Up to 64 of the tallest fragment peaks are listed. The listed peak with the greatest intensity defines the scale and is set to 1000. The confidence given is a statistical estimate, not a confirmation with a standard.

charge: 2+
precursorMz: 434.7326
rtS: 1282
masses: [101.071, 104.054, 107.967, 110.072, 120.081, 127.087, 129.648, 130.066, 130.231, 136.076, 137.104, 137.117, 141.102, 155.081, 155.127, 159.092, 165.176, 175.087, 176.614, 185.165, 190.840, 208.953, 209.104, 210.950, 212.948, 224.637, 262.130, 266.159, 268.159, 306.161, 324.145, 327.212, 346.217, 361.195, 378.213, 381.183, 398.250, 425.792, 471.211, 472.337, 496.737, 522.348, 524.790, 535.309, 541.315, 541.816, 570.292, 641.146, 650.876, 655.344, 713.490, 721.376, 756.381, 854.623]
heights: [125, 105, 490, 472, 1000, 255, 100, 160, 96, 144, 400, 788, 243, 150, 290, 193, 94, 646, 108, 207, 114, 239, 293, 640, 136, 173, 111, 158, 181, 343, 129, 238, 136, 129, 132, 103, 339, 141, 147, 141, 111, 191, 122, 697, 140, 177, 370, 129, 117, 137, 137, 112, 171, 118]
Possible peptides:
1. FWHAATK(+8) (almost certain, 98%)
PTMs: a heavy SILAC label on K7
Theoretical neutral mass: 867.4483 Da
Precursor error: +2.7 ppm
Bonds covered: 5 of 6
Neutral mass: 867.451 Da
Residues whose order the peaks leave open: A5-T6
Assigned peaks:
  110.072 immonium H
  120.081 immonium F
  137.117 y1-H2O+
  155.127 y1+
  159.092 immonium W
  268.159 y5++
  306.161 a2+
  327.212 y3+
  361.195 y6++
  398.250 y4+
  471.211 b3+
  535.309 y5+
  721.376 y6+

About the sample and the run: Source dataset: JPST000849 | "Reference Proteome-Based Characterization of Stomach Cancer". The sample was sourced from Homo sapiens. Proteolysis: trypsin. The mass spectrometer used was Q Exactive, with HCD as the fragmentation method.